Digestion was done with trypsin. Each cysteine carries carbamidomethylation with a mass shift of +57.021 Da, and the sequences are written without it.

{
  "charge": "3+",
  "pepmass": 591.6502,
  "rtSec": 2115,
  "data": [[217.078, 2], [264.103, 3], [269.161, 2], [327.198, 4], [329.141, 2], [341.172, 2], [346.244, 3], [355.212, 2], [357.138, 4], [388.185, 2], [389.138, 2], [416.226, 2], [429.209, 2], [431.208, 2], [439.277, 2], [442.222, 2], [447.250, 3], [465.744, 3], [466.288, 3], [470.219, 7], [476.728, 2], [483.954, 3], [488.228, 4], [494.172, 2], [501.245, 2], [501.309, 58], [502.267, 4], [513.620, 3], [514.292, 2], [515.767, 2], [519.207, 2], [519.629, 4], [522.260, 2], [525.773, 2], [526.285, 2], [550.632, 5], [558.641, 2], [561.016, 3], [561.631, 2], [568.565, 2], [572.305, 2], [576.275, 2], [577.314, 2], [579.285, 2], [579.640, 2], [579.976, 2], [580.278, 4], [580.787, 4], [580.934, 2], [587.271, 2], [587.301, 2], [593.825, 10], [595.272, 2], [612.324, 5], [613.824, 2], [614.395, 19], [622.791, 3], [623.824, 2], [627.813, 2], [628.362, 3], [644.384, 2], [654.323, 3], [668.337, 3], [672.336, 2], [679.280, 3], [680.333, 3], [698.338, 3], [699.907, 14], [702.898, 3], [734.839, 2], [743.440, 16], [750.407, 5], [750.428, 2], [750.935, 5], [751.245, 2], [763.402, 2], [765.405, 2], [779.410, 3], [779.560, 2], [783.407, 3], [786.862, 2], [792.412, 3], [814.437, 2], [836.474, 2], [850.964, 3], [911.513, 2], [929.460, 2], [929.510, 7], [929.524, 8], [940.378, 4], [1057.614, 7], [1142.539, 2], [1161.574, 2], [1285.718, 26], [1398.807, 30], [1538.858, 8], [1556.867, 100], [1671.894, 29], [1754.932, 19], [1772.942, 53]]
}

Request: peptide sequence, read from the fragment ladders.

Precursor neutral mass is 1771.929 Da (m/z 591.6502, charge state 3+).

Here is the y series, read from the C-terminus and starting from water plus a proton (19.018):
y(n) 501.309: +482.291 = a stretch that the mass alone does not identify
y(n) 614.395: +113.086 = L/I
y(n) 743.440: +129.045 = E
y(n) 929.524: +186.084 = W
y(n) 1057.614: +128.090 = K
y(n) 1285.718: +228.104 = perhaps D + L/I, or E + V, or M + P, or N + N (order unknown)
y(n) 1398.807: +113.089 = L/I
y(n) 1556.867: +158.060 = perhaps A + S, or G + T (order unknown)
y(n) 1671.894: +115.027 = D
What is left from the last y ion to MH+: 101.04 = T

Stepping through the b ions from the N-terminus, beginning from a proton (1.007):
b2 217.078: +216.071 = perhaps D + T, or E + S (order unknown)
b(n) 488.228: +271.150 = a stretch that the mass alone does not identify
b(n) 587.301: +99.073 = V

From b 587.301, y 1057.614 and the neutral mass: 129.03 = E

Sequence with mass gaps: TD{158.060}LVEKWEL{482.291}. L is written for L/I.

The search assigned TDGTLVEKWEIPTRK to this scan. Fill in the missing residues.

Gap 158.060 -> GT (158.069)
Gap 482.291 -> PTRK (482.297)
Calculated mass 1771.947 Da; observed 1771.929 Da.

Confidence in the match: high, 99%
Assignments:
mz,ion
501.31,y4
614.40,y5
743.44,y6
929.52,y7
1057.61,y8
593.83,y9++
1285.72,y10
1398.81,y11
699.91,y11++
750.43,y12++
1556.87,y13
519.63,y13+++
1671.89,y14
217.08,b2
488.23,b5
587.30,b6
515.77,b9++
580.28,b10++
911.51,y7-H2O
1538.86,y13-H2O
357.14,b4-H2O
470.22,b5-H2O
698.34,b7-H2O
1142.54,b10-NH3
627.81,b11-H2O++
1772.94,prec
429.21,WEI internal